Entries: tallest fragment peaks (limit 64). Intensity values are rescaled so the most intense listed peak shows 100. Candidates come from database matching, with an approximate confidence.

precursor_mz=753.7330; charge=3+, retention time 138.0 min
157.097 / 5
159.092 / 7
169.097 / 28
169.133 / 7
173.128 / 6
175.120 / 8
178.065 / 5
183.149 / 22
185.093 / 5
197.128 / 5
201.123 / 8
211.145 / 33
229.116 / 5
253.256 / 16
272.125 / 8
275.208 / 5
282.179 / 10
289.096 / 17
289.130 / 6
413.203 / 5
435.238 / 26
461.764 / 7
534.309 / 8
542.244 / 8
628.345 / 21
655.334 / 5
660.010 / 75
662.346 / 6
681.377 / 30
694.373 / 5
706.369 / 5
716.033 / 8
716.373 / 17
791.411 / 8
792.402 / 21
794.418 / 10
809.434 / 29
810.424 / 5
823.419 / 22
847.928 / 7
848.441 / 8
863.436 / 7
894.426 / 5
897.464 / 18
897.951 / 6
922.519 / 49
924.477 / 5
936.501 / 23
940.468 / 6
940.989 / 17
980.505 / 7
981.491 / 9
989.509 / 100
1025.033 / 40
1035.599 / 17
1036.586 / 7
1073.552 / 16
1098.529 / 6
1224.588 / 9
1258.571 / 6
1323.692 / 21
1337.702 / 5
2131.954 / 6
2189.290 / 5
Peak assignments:
275.208	y2+
435.238	y3+
534.309	y4+
681.377	y5+
809.434	y6+
922.519	y7+
461.764	y7++
1035.599	y8+
1323.692	y10+
662.346	y10++
847.928	y13++
897.464	y14++
940.989	y15++
989.509	y16++
660.010	y16+++
1025.033	y17++
1073.552	y18++
211.145	b2+
282.179	b3+
694.373	b7+
823.419	b8+
936.501	b9+
1224.588	b11+
792.402	y6-NH3+
980.505	y16-H2O++
183.149	a2+
157.097	internal PS-CO
169.097	internal PA
185.093	internal PS
201.123	internal VE-CO
229.116	internal VE
289.096	internal C[Carbamidomethyl]Q
413.203	internal PSVE
542.244	internal PSVEE
655.334	internal PSVEEI
Sequences that fit: {"IPAPSVEEIC[Carbamidomethyl]QILQFVC[Carbamidomethyl]KK": "confident, 99%"}
Chemical formula: C101H167N25O29S2 | Mass error: -1.4 ppm | Matched intensity: 76% | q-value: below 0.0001 | Observed mass: 2258.177 Da | Order not shown by the fragments: C10-Q11

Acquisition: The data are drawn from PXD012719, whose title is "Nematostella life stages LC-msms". The analysed material came from Nematostella vectensis. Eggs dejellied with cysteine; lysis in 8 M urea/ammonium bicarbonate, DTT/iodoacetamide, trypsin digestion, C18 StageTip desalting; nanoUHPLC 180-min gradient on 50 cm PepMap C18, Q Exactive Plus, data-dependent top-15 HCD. Proteolysis: trypsin. The fragments were produced by HCD.